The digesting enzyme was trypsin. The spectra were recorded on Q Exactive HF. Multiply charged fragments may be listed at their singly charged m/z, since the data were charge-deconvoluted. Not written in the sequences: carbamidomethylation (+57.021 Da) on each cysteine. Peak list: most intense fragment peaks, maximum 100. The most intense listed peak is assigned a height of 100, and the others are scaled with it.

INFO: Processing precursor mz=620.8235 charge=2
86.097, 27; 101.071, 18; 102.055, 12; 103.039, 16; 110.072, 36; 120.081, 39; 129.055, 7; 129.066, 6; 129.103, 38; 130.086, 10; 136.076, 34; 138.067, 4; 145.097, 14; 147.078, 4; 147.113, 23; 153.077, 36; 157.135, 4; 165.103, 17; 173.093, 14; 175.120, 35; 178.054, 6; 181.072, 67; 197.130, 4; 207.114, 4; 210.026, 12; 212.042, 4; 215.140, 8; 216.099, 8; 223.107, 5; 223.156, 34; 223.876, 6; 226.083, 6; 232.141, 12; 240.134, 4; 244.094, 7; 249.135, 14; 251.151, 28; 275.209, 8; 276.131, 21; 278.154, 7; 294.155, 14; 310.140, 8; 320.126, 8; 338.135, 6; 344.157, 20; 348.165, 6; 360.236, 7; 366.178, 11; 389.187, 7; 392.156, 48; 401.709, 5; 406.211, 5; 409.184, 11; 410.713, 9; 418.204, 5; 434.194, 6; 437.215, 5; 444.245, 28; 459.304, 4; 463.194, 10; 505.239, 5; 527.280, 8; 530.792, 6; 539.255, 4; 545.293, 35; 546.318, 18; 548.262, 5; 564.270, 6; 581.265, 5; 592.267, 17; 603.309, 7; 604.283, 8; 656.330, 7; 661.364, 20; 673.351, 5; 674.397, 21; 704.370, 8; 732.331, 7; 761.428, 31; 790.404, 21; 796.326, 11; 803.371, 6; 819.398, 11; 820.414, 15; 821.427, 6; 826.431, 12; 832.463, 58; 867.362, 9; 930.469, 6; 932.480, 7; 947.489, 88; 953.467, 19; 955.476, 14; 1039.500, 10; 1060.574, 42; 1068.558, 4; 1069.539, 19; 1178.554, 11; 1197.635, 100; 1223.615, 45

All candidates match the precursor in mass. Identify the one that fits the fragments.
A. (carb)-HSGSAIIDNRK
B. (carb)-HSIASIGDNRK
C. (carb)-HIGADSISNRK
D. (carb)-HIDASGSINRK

It is D, (carb)-HIDASGSINRK.

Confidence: highly likely
Annotation:
m/z 947.489: y9
m/z 181.072: b1
m/z 832.463: y8
m/z 1060.574: y10
m/z 129.103: y1-18
m/z 110.072: imm. H
m/z 153.077: a1
m/z 761.428: y7
m/z 86.097: imm. L/I
m/z 147.113: y1
m/z 674.397: y6
m/z 294.155: b2
m/z 409.184: b3
m/z 130.086: y1-17
m/z 216.099: int. ASG
m/z 530.792: y10^2+
m/z 930.469: y9-17
m/z 539.255: b10-17^2+